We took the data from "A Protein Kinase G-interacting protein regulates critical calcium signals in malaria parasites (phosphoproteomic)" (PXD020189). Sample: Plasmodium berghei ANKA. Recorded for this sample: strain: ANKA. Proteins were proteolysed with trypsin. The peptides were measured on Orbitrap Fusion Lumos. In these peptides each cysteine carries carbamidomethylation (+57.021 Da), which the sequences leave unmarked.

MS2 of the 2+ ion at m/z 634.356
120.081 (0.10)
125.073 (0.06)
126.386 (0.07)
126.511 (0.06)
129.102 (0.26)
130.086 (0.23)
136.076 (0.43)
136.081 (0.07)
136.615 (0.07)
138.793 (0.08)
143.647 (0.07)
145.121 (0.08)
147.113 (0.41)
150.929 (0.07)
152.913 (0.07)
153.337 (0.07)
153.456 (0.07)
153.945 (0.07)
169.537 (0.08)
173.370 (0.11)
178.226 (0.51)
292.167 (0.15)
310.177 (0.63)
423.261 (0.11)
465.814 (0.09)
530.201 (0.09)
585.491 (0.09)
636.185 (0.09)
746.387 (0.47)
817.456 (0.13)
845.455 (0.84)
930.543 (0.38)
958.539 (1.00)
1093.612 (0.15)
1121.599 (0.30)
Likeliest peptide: LREEAFVIYK (0.90)
Calculated monoisotopic mass: 1266.6972 Da
Backbone bonds with an ion: 4 of 9
Source protein: Clathrin heavy chain (PBANKA_1434700, A0A509ARS1)
Residues: 1265-1274
Neutral mass: 1266.697 Da
Identified fragments: F immonium 120.081 | y1-H2O 129.102 | y1-NH3 130.086 | Y immonium 136.076 | y1 147.113 | y2-H2O 292.167 | y2 310.177 | y3 423.261 | b6 746.387 | a7 817.456 | b7 845.455 | a8 930.543 | b8 958.539 | a9 1093.612 | b9 1121.599